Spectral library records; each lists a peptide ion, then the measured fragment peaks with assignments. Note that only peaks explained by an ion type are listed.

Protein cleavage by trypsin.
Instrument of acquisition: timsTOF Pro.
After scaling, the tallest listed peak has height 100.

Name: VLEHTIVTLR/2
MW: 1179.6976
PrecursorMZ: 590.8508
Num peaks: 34
239.111 6 int. HT
243.131 3 int. LE
249.093 8 int. EH-H2O
267.106 7 int. EH
288.199 4 y2
342.198 5 b3
352.192 4 int. HTI
368.154 3 int. EHT
372.217 10 y3-NH3
380.186 4 int. LEH
389.244 16 y3
411.250 34 y7-H2O++
420.253 42 y7++
451.263 6 a4
471.288 5 y4-NH3
475.769 19 y8-H2O++
479.254 12 b4
484.773 5 y8++
488.315 21 y4
541.318 21 y9++
562.293 8 b5-H2O
580.302 25 b5
581.843 24 p-H2O++
601.395 50 y5
675.377 4 b6-H2O
684.430 10 y6-H2O
685.417 3 y6-NH3
702.443 100 y6
792.446 4 b7
821.484 4 y7-H2O
839.500 51 y7
950.537 7 y8-H2O
951.518 6 y8-NH3
968.544 40 y8
Confidence in the match: 99%

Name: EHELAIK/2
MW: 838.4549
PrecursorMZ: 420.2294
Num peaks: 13
249.095 22 b2-H2O
267.103 38 b2
331.231 9 y3
378.136 61 b3-H2O
396.147 100 b3
451.226 21 int. HELA
481.237 18 a4
491.218 30 b4-H2O
509.230 26 b4
555.345 4 y5-H2O
562.253 13 b5-H2O
573.356 9 y5
580.263 16 b5
Confidence in the match: 85%

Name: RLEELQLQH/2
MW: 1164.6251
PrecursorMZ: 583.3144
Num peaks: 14
382.203 8 b3-NH3
397.214 6 y3
399.225 6 b3
508.245 8 y4-NH3
528.270 52 b4
641.353 58 b5
741.418 29 a6
752.380 23 b6-NH3
769.410 100 b6
854.499 64 a7
882.496 75 b7
982.558 27 a8
993.529 13 b8-NH3
1010.552 77 b8
Confidence in the match: 99%

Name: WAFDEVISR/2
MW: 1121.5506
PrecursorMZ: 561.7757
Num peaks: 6
375.228 16 y3
474.301 19 y4
603.351 26 y5
718.373 59 y6
865.434 89 y7
936.470 100 y8
Confidence in the match: 95%